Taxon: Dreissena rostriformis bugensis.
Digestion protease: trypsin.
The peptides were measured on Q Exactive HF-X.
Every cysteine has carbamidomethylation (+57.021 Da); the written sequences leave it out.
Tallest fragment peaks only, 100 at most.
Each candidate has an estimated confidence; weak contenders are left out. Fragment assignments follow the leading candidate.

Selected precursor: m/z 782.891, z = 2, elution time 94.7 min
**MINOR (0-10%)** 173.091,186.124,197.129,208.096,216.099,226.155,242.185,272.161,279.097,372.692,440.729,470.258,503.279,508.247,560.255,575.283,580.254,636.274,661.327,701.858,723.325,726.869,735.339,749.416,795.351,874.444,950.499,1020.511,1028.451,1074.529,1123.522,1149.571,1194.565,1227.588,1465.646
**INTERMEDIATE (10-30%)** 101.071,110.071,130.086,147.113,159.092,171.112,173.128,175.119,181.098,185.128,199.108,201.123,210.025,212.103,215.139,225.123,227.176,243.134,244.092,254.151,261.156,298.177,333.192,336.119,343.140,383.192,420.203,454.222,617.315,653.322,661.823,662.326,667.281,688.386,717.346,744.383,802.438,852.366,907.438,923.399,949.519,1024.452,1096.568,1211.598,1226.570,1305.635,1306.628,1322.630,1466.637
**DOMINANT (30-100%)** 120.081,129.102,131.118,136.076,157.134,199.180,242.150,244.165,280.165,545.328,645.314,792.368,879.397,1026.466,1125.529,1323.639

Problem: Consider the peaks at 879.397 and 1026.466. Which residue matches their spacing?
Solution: The two peaks differ by 147.069; this matches phenylalanine (F), residue mass 147.068.

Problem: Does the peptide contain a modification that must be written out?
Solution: Modifications to report: none.

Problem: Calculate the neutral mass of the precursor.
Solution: Take the m/z, subtract 1.00728, multiply what remains by 2, and you get 1563.767 Da.

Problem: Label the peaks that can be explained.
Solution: {"y1 +R": 175.119, "y3 +NM": 420.203, "y5 +TD": 636.274, "y6 +V": 735.339, "y7 +G": 792.368, "y8 +S": 879.397, "y9 +F": 1026.466, "y10 +V": 1125.529, "y11 +T": 1226.570, "y12 +P": 1323.639, "y12(2+)": 662.326, "b2 +IQ": 242.150, "y6-H2O": 717.346, "y12-H2O": 1305.635, "y12-NH3": 1306.628, "y12-H2O(2+)": 653.322, "b2-NH3": 225.123, "PTV-H2O internal": 280.165, "PTV internal": 298.177, "imm. Q": 101.071, "imm. F": 120.081}

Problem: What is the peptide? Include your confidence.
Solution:
* IQPTVFSGVTDNMR | secure

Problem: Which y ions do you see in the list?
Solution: y1, y3, y5, y6, y7, y8, y9, y10, y11 and y12.

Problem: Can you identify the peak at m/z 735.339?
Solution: It is y6 at m/z 735.339: the last 6 residues (VTDNMR), charge 1+.

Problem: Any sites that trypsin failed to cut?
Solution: Missed sites: 0.